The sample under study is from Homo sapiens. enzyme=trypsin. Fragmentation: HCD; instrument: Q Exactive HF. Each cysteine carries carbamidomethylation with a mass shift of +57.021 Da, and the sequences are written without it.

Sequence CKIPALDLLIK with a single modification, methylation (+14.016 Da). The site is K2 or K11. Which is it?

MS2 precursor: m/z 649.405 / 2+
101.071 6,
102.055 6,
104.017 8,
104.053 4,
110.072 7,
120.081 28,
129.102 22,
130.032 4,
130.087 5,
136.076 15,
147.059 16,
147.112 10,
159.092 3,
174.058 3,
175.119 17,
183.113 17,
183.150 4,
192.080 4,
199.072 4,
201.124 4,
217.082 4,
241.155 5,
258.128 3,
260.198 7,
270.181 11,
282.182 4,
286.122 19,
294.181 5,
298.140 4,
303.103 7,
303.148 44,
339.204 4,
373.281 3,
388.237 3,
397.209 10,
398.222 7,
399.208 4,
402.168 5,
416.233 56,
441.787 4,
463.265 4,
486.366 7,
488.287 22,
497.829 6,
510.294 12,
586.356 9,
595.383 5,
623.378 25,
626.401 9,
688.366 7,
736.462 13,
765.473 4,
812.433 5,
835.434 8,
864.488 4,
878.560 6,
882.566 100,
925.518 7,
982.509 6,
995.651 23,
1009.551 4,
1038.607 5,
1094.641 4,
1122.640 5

Compatible with b2 at 303.148, b3 at 416.233 and y8 at 882.566: K2. Not compatible: K11. Site assignment: K2 (CK(me)IPALDLLIK).

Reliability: very likely
Peak annotations: 129.102 [y1-H2O] | 130.087 [y1-NH3] | 147.112 [y1] | 260.198 [y2] | 282.182 [int. IPA] | 286.122 [b2-NH3] | 303.148 [b2] | 373.281 [y3] | 388.237 [a3] | 397.209 [int. PALD] | 398.222 [b3-H2O] | 399.208 [b3-NH3] | 416.233 [b3] | 441.787 [y8^2+] | 463.265 [b8^2+] | 486.366 [y4] | 510.294 [int. PALDL] | 623.378 [int. PALDLL] | 812.433 [b7] | 882.566 [y8] | 925.518 [b8] | 995.651 [y9] | 1038.607 [b9]